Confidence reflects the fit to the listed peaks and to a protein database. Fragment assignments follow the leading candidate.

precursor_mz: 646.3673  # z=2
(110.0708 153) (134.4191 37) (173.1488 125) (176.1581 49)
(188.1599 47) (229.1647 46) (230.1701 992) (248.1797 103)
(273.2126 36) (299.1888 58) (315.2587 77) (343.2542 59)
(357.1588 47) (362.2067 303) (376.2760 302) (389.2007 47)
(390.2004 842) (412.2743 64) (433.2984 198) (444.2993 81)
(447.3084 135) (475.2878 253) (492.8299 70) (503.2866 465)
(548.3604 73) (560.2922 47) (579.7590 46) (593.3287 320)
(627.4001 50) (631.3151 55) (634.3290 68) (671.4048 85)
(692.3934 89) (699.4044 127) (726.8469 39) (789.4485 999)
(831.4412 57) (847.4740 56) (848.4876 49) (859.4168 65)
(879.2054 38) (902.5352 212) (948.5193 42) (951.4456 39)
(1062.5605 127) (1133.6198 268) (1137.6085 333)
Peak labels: y1 +K[TMT6plex] 376.2760 | y2 +G 433.2984 | y3 +C[Carbamidomethyl] 593.3287 | y4 +V 692.3934 | y5 +P 789.4485 | y6 +L 902.5352 | b1 +[TMT6plex]-C[Carbamidomethyl] 390.2004 | b2 +L 503.2866 | b4 +PV 699.4044 | a1 362.2067 | a2 475.2878 | int(PVC[Carbamidomethyl]) 357.1588 | intact tag 230.1701
Peptide call: [TMT6plex]-C[Carbamidomethyl]LPVC[Carbamidomethyl]GK[TMT6plex] - very strong
PTMs: a TMT 6/10/11-plex tag on the N-terminus, carbamidomethylation on C1, carbamidomethylation on C5 and a TMT 6/10/11-plex tag on K7 | Precursor mass error: +0.5 ppm | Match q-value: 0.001 | Protein match: Complement C1r subcomponent (C1R, P00736) | Residues: 447-453 | Neutral mass: 1290.720 Da | Order taken from the database: none

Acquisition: Organism(s): Homo sapiens. Experimental condition: material: vitreous humor. Digestion enzyme: trypsin. Fragmentation: HCD; instrument: Orbitrap Exploris 480.